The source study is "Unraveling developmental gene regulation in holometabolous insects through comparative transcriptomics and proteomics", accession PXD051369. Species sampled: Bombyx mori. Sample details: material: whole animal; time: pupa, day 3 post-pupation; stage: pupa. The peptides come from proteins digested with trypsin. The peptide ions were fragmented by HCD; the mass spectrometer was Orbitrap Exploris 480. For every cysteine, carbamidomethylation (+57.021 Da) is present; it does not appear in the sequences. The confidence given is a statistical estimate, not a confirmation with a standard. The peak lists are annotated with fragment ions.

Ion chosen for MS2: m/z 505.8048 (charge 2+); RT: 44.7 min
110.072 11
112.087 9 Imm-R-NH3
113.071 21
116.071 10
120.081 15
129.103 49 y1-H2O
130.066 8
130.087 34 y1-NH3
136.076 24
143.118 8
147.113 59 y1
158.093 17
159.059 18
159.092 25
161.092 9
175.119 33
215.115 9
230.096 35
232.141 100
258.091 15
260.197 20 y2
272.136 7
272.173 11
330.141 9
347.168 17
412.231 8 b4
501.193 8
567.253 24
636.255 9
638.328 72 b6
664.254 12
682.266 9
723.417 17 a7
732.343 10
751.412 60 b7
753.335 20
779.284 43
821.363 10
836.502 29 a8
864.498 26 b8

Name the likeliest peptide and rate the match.
RPSAPELLK
ID confidence: 99%